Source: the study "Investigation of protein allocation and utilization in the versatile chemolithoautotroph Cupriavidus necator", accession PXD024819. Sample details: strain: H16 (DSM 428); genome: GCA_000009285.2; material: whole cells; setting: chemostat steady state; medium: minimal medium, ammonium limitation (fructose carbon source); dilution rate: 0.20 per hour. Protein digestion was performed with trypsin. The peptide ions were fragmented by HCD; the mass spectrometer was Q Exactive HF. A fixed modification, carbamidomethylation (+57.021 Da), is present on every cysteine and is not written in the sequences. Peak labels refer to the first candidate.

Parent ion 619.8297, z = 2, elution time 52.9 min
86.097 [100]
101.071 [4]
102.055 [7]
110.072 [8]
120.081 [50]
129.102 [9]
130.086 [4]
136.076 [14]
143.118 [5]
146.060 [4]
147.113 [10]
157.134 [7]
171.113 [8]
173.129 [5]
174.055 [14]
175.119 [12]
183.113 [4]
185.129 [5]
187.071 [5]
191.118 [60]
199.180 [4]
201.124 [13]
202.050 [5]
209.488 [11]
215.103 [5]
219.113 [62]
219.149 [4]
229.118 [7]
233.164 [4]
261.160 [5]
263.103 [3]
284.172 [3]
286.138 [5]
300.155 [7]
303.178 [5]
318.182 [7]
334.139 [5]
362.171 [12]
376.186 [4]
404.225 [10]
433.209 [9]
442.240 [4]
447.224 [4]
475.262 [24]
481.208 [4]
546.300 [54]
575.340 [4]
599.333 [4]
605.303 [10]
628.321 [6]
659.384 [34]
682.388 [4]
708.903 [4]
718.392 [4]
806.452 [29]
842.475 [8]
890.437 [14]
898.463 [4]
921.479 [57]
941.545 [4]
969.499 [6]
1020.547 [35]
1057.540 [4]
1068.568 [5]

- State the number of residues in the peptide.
  The peptide is 11 residues long.

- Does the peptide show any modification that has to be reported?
  No modification to report.

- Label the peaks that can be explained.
  y1: 175.119
y2: 303.178
y3: 404.225
y4: 475.262
y5: 546.300
y6: 659.384
y7: 806.452
y8: 921.479
y9: 1020.547
b2: 219.113
b3: 318.182
b4: 433.209
a2: 191.118
internal-LA-CO: 157.134
internal-LA: 185.129
internal-VD: 215.103
internal-FL-CO: 233.164
internal-FL: 261.160
internal-DF: 263.103
internal-FVD: 362.171
internal-DFL: 376.186
internal-DFLA: 447.224
Imm-L/I: 86.097
Imm-Q: 101.071
Imm-F: 120.081

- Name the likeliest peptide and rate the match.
  AFVDFLAATQR
Confidence in the match: 0.99
Competing matches: -